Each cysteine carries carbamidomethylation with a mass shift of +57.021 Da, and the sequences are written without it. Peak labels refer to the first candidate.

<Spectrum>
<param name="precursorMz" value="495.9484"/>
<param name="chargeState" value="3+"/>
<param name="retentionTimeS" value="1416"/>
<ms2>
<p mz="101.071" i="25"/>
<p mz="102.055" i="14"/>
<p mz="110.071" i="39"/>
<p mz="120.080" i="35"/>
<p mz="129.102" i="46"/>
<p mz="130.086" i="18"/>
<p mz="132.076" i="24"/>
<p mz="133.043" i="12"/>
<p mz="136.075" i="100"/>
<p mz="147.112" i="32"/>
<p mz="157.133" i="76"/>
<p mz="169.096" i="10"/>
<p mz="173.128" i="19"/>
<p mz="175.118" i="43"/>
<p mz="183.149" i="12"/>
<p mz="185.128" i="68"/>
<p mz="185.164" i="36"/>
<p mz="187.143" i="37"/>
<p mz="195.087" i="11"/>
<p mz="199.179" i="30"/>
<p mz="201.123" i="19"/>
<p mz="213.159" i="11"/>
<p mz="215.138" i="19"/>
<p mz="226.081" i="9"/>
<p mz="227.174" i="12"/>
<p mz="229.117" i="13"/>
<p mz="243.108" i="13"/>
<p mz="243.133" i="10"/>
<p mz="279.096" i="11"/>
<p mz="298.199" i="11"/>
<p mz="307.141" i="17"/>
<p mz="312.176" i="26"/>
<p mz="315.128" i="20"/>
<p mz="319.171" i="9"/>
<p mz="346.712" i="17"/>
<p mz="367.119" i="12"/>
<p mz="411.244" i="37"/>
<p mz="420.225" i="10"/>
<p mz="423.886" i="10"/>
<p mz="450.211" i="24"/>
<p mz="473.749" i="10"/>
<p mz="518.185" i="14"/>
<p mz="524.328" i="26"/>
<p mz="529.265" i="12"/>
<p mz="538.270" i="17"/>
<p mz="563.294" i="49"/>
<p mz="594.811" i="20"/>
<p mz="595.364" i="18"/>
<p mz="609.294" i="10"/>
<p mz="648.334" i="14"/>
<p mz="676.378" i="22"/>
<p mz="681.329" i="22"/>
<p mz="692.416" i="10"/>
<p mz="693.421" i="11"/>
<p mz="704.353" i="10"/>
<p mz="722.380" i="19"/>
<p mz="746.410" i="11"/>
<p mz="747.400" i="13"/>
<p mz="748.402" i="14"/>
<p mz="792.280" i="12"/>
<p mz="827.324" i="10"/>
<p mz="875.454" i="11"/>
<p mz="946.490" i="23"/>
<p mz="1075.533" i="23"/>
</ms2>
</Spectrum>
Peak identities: 157.13 is a2, 185.13 is b2, 129.10 is y1-H2O, 147.11 is y1, 101.07 is imm. Q, 1075.53 is y9, 946.49 is y8, 594.81 is y10++, 315.13 is int(AEN), 130.09 is y1-NH3, 538.27 is y9++, 102.06 is imm. E, 529.27 is y9-H2O++, 875.45 is y7, 746.41 is y6, 473.75 is y8++
Shortlist:
1. IAILEAENTQQKK - 99%
Chemical formula: C64H112N18O22
Monoisotopic mass: 1484.8199 Da
From protein: Major antigen-like (LOC116302485, A0A6P8ILG1)
Position in protein: 985-997
Measured neutral mass: 1484.823 Da

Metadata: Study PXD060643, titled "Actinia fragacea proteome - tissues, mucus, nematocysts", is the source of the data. The origin of the sample is Actinia fragacea. Peptides were produced with trypsin as the protease. Analysis was carried out on Q Exactive HF.